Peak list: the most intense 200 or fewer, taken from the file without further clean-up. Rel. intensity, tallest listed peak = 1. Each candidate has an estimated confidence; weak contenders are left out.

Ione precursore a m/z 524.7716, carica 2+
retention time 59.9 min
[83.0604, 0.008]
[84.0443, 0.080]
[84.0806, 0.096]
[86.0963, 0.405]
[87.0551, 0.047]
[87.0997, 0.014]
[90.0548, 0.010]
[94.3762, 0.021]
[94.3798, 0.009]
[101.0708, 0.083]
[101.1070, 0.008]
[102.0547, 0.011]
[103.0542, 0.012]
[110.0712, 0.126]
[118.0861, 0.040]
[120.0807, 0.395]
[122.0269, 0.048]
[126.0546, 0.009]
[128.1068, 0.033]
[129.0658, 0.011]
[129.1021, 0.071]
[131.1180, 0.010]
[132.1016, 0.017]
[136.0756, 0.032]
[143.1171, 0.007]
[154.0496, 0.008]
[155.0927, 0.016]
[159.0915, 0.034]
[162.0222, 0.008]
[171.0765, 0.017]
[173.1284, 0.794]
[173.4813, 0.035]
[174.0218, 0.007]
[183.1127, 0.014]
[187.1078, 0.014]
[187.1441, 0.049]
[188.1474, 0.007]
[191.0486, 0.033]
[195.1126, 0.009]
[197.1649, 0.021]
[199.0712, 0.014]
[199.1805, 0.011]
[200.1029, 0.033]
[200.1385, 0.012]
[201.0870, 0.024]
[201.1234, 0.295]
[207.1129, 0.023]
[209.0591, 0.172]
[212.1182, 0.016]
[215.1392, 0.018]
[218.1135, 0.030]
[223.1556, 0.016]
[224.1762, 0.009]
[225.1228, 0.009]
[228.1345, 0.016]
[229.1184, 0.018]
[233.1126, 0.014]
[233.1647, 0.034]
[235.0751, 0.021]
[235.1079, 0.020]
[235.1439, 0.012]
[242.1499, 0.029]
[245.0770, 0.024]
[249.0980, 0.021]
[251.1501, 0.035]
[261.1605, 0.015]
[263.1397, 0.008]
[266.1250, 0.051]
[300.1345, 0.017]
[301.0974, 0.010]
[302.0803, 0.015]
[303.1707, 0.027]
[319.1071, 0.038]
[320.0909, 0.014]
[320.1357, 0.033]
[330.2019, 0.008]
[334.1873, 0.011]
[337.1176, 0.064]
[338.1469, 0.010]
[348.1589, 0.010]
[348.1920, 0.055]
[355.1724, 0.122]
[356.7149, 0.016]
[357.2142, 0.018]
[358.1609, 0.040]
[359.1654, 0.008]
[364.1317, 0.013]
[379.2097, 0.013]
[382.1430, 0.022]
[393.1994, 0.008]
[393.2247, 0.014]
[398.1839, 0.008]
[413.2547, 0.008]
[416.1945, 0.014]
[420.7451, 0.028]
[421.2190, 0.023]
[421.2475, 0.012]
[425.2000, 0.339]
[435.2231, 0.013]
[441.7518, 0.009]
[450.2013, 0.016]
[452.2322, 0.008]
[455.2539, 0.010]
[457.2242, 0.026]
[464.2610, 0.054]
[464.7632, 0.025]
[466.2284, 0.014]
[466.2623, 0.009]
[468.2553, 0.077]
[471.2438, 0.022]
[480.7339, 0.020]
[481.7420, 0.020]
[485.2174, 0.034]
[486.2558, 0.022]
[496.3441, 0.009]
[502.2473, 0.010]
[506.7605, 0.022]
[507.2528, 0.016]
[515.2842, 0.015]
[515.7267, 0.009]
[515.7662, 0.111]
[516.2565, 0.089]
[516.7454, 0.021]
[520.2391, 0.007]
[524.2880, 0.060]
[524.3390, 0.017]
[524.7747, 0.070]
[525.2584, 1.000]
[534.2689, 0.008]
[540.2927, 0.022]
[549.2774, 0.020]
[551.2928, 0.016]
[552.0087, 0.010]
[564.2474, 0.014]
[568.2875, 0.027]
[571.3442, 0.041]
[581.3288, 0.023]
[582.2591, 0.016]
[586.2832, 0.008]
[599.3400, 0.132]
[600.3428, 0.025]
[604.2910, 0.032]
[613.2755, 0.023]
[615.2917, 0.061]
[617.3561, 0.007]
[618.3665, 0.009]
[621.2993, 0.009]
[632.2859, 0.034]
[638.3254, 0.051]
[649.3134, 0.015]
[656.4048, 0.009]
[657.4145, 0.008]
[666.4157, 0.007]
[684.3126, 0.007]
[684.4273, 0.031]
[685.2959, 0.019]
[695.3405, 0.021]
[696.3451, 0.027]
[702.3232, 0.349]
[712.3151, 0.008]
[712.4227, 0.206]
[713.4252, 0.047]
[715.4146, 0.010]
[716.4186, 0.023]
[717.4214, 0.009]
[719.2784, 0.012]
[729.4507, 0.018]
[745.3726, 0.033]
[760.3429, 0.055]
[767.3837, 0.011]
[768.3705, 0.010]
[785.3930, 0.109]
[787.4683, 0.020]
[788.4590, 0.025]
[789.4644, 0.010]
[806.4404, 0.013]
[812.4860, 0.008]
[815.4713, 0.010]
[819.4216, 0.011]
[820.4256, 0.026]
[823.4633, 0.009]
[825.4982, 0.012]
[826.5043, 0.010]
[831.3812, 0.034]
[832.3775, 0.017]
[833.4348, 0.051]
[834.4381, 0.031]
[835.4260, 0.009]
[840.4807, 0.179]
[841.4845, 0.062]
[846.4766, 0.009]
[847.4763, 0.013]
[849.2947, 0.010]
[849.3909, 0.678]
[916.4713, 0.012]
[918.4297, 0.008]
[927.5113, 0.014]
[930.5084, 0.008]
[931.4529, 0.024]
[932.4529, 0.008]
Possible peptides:
- KLDELIQSC (confidence 99%)
Modified residues: none; Explained intensity: 25%; Backbone bonds with an ion: 6 of 8; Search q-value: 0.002; Protein: Transcription factor E2F3 (E2F3, O00716); Stretches of unproven order: K1-D3
Ions assigned: 84.0443 -> immonium E-H2O | 84.0806 -> immonium K-NH3 | 86.0963 -> immonium L/I | 87.0997 -> immonium L/I iso1 | 101.0708 -> immonium Q | 101.1070 -> a1 | 102.0547 -> immonium E | 122.0269 -> y1 | 191.0486 -> y2-H2O | 209.0591 -> y2 | 224.1762 -> b2-H2O | 319.1071 -> y3-H2O | 320.0909 -> y3-NH3 | 337.1176 -> y3 | 356.7149 -> b6²⁺ | 357.2142 -> b3 | 358.1609 -> internal-LDE | 359.1654 -> internal-LDE iso1 | 420.7451 -> b7²⁺ | 421.2475 -> b7²⁺ iso1 | 450.2013 -> y4 | 455.2539 -> b8-H2O²⁺ | 464.2610 -> b8²⁺ | 464.7632 -> b8²⁺ iso1 | 471.2438 -> internal-LDEL | 486.2558 -> b4 | 515.7662 -> precursor-H2O²⁺ | 516.2565 -> precursor-NH3²⁺ | 524.7747 -> precursor²⁺ | 571.3442 -> a5 | 581.3288 -> b5-H2O | 599.3400 -> b5 | 600.3428 -> b5 iso1 | 684.4273 -> a6 | 712.4227 -> b6 | 713.4252 -> b6 iso1 | 812.4860 -> a7 | 823.4633 -> b7-NH3 | 840.4807 -> b7 | 841.4845 -> b7 iso1 | 927.5113 -> b8
Probable second peptide in the scan: SLFSM(ox)LHQA [z=2] - 90.0548 -> y1 | 201.1234 -> b2 | 218.1135 -> y2 | 348.1920 -> b3 | 355.1724 -> y3 | 435.2231 -> b4 | 468.2553 -> y4 | 582.2591 -> b5 | 615.2917 -> y5 | 695.3405 -> b6 | 702.3232 -> y6 | 849.3909 -> y7

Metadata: Species: Homo sapiens. Experimental condition: run type: fraction series; strain: SK-N-MC expressing HLA-A*02:01; material: cells; health: Ewing sarcoma; treatment: interferon gamma; dose: 100 IU/mL; time: 24 h; extract: HLA class I peptides (bb7.2 immunoprecipitation); fraction: 10. No protease was used to prepare these peptides. These are HCD spectra acquired on Orbitrap Fusion.